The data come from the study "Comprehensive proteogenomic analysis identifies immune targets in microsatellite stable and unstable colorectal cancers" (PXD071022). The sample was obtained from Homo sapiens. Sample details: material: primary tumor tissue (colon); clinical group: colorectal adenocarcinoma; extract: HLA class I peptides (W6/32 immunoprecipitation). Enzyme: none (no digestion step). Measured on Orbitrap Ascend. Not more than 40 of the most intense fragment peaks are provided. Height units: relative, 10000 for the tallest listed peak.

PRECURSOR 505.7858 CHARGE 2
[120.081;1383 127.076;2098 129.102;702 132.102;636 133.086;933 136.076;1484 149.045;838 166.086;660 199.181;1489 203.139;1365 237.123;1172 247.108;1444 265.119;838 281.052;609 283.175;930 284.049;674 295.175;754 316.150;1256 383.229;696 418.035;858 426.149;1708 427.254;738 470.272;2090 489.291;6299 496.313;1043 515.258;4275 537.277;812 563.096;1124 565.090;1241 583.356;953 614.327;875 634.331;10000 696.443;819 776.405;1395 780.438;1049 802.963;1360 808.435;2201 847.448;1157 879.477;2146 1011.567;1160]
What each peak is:
| m/z | ion |
|---|---|
| 132.102 | y1 |
| 203.139 | y2 |
| 496.313 | y5 |
| 515.258 | b5 |
| 614.327 | b6 |
| 808.435 | b8 |
| 879.477 | b9 |
| 780.438 | a8 |
Ranking: {"EAASRVPPAL": 0.90}
PTMs: none
Chemical formula: C44H75N13O14
Precursor error: +1.4 ppm
Share of listed intensity explained: 21%
Bond coverage: 4 of 9
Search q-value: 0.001
Protein: Phospholipid phosphatase-related protein type 2 (PLPPR2, Q96GM1)
Position in protein: 64-73